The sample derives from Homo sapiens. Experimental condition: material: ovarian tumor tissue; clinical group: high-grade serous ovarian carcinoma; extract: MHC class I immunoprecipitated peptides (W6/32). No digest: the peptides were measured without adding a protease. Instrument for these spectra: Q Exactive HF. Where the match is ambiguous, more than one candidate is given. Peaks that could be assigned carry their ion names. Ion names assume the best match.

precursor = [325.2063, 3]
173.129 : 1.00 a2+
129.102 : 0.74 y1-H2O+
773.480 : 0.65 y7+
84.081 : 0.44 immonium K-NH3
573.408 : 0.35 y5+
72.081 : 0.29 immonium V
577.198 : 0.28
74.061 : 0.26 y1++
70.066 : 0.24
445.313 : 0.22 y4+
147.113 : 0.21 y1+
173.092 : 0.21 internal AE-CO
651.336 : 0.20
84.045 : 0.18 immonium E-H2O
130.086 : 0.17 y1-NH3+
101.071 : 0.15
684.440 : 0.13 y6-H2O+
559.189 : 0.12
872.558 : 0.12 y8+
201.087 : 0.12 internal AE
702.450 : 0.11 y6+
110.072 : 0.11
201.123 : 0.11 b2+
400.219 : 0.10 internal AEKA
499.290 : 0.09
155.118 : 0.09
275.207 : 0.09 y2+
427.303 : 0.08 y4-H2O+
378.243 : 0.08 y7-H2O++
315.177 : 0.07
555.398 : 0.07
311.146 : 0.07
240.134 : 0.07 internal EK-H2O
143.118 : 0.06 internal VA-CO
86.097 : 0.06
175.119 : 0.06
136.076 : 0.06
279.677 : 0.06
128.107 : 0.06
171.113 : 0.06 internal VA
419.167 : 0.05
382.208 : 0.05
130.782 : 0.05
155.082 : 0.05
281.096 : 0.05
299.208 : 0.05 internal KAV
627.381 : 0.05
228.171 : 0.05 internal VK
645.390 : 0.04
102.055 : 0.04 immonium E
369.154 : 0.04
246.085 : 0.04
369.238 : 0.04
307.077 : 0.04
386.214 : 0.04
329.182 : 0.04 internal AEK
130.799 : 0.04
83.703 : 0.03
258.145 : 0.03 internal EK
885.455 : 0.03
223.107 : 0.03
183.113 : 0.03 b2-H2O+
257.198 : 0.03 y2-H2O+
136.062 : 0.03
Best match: TVAEKAVKK - 99%
Elemental formula: C43H80N12O13
Theoretical neutral mass: 972.5968 Da
Precursor mass error: +0.3 ppm
Cleavages seen: 7 of 8
Protein match: Structural maintenance of chromosomes flexible hinge domain-containing protein 1 (SMCHD1, A6NHR9)
Organism: Homo sapiens
Measured neutral mass: 972.597 Da